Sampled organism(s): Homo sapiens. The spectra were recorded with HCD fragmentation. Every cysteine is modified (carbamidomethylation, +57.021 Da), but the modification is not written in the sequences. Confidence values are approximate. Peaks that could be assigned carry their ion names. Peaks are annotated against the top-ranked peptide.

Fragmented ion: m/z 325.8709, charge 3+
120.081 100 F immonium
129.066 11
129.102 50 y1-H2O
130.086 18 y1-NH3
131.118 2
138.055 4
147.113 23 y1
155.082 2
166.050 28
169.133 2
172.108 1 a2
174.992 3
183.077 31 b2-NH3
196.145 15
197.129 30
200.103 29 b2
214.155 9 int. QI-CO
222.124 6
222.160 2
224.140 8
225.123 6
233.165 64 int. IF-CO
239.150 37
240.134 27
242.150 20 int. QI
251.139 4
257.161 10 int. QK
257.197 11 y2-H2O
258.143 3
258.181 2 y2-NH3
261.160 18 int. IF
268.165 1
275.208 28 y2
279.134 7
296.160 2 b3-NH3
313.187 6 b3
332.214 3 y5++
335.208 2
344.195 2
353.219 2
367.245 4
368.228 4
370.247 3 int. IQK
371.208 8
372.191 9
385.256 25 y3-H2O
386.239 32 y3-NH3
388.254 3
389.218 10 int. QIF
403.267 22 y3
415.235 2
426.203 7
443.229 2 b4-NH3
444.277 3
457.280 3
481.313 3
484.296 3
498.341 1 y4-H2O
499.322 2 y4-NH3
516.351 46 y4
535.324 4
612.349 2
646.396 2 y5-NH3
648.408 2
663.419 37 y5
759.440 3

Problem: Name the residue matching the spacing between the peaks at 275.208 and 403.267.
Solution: The spacing comes out at 128.059. That corresponds to glutamine (Q), residue mass 128.059.

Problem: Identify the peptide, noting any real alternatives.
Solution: AQIFIQKK
Probability correct: 0.99